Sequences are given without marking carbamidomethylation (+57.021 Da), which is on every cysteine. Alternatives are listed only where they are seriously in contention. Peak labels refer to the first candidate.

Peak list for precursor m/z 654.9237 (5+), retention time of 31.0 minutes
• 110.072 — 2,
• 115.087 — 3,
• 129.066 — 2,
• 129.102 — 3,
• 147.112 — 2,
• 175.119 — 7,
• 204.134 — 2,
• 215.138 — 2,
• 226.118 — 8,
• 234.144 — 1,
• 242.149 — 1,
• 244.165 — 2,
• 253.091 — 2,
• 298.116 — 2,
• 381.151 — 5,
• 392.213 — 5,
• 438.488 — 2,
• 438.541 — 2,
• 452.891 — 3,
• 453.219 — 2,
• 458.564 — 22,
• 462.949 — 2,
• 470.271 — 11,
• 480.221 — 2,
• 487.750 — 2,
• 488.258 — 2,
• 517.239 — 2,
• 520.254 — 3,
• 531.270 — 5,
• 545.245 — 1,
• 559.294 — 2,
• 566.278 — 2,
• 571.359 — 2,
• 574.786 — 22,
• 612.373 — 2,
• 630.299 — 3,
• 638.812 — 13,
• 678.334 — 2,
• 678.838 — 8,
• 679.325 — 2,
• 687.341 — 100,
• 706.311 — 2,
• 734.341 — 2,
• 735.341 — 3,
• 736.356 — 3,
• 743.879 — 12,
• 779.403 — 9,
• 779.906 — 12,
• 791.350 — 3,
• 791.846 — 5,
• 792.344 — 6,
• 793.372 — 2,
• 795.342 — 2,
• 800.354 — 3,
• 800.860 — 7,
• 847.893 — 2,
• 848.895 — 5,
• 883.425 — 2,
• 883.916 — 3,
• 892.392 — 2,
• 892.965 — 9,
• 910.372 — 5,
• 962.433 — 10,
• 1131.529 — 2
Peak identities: 175.119: y1, 470.271: y4, 487.750: y9^2+, 531.270: y10^2+, 574.786: y11^2+, 638.812: y12^2+, 687.341: y13^2+, 458.564: y13^3+, 743.879: y14^2+, 779.403: y15^2+, 892.965: y18^2+, 129.066: b2, 962.433: b10, 800.354: b18^2+, 392.213: y7-NH3^2+, 1131.529: y11-NH3, 566.278: y11-NH3^2+, 630.299: y12-NH3^2+, 678.334: y13-H2O^2+, 734.341: b16-H2O^2+, 791.350: b18-H2O^2+, 791.846: b18-NH3^2+, 847.893: b19-H2O^2+, 883.425: b20-H2O^2+, 883.916: b20-NH3^2+, 226.118: int. PQ, 242.149: int. GLA, 253.091: int. HD, 520.254: int. PHDVA, 110.072: Imm-H, 678.838: y13-H2O^2+ 13C, 779.906: y15^2+ 13C, 792.344: b18-NH3^2+ 13C, 800.860: b18^2+ 13C
Ranked matches: {"GAQGEPHDVAPNGPSAGGLAIPQSSSSSSRPPTR isolated at M+1": 0.90}
Formula: C135H217N45O50
Calculated monoisotopic mass: 3268.5821 Da
Intensity explained: 81%
Cleavages seen: 13 of 33
Neutral mass: 3269.582 Da (M+1 peak)
Order taken from the database: G1-A2, Q3-A10, P11-A16, S26-R30, P31-T33

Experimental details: The analysed material came from Homo sapiens. The proteins were cleaved with trypsin. Which fragmentation method? HCD.